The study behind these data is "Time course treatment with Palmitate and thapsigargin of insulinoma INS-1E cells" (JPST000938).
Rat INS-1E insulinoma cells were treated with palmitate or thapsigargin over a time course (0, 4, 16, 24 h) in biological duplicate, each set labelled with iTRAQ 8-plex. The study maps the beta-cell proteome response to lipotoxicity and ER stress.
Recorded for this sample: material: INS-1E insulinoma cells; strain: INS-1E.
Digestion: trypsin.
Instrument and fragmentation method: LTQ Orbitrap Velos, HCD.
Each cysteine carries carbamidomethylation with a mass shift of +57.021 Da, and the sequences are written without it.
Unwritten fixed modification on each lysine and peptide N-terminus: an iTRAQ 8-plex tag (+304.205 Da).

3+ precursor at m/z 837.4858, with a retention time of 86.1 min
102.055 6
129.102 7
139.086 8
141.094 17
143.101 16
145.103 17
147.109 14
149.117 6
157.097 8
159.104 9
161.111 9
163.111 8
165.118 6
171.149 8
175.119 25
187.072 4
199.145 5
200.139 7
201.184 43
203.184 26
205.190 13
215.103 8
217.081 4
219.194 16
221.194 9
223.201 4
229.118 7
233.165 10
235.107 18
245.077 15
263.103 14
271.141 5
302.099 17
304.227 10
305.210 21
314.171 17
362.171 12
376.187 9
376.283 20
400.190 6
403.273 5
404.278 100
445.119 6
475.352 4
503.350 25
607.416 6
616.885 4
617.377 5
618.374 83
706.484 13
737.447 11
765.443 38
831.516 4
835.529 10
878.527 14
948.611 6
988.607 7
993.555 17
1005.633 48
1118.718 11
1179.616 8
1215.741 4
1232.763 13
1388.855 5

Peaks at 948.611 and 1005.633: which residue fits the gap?
Subtraction gives 57.022, which matches the residue mass of glycine (G) (57.021).

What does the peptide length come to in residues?
17 residues.

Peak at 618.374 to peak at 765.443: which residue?
Delta = 147.069; match: phenylalanine (F) (residue mass 147.068).

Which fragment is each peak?
175.12  y1 +R
607.42  y2 +K
706.48  y3 +V
835.53  y4 +E
948.61  y5 +L
1005.63  y6 +G
1118.72  y7 +I
1232.76  y8 +N
616.89  y8^2+
1388.86  y10 +GV
404.28  b1 +V
503.35  b2 +V
618.37  b3 +D
765.44  b4 +F
878.53  b5 +I
993.56  b6 +D
1179.62  b8 +EG
988.61  y6-17
1215.74  y8-17
376.28  a1
475.35  a2
737.45  a4
129.10  int GV-28
157.10  int GV
187.07  int EG
215.10  int VD
217.08  int DE-28
229.12  int ID
235.11  int DF-28
245.08  int DE
263.10  int DF
271.14  int GVN
302.10  int DEG
362.17  int VDF
376.19  int DFI
102.06  immonium E
305.21  cleaved tag
617.38  y8^2+ 13C

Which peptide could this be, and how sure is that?
VVDFIDEGVNIGLEVKR
Conf.: very high, 99%
Other possibilities: none

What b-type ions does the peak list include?
b1, b2, b3, b4, b5, b6 and b8.

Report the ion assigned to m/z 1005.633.
At m/z 1005.633: y6, corresponding to the last 6 residues (GLEVKR), charge 1+.

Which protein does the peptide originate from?
Serine hydroxymethyltransferase (Shmt2, A6HQW0, Rattus norvegicus), residues 444 to 460.